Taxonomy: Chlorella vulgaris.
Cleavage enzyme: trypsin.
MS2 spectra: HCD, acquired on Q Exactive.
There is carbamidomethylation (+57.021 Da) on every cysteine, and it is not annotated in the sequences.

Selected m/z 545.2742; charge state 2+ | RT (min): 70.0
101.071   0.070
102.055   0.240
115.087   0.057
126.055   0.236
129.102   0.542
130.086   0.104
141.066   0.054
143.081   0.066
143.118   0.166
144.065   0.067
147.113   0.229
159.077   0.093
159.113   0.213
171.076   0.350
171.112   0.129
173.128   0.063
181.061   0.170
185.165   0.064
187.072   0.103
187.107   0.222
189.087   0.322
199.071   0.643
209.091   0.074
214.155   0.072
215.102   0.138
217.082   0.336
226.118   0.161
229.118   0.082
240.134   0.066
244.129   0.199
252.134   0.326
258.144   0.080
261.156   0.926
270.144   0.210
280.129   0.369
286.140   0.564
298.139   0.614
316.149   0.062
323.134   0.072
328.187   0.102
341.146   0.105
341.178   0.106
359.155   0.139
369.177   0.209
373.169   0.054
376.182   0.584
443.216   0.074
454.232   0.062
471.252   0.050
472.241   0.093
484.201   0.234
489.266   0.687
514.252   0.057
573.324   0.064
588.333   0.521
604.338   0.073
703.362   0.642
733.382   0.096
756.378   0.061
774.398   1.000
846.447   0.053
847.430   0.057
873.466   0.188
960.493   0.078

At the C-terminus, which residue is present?
Lysine (K).

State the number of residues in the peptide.
10 residues long.

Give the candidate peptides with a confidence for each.
ESVADVLDNK
How sure: 99%
Alternatives: none

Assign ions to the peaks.
y1+ = 147.11 | y2+ = 261.16 | y3+ = 376.18 | y4+ = 489.27 | y5+ = 588.33 | y6+ = 703.36 | y7+ = 774.40 | y8+ = 873.47 | y9+ = 960.49 | b2+ = 217.08 | b3+ = 316.15 | y1-H2O+ = 129.10 | y1-NH3+ = 130.09 | y2-NH3+ = 244.13 | y3-NH3+ = 359.16 | y4-H2O+ = 471.25 | y4-NH3+ = 472.24 | b2-H2O+ = 199.07 | b3-H2O+ = 298.14 | b4-H2O+ = 369.18 | b5-H2O+ = 484.20 | a1+ = 102.06 | a2+ = 189.09 | VA-CO internal = 143.12 | AD-CO internal = 159.08 | SV-CO internal = 159.11 | VA internal = 171.11 | AD internal = 187.07 | SV internal = 187.11 | DV internal = 215.10 | LD internal = 229.12 | SVA-H2O internal = 240.13 | SVA internal = 258.14 | VAD internal = 286.14 | DVL internal = 328.19 | SVAD internal = 373.17 | DVLD internal = 443.22

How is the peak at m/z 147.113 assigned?
m/z 147.113 is identified as y1+, representing the last residue (K), charge 1+.

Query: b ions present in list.
b2 and b3.

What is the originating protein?
FAS1 domain-containing protein (D9Q98_008149, A0A9D4TG59), residues 56 to 65.

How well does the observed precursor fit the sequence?
Referenced to the computed m/z of 545.2748, the error is -1.0 ppm.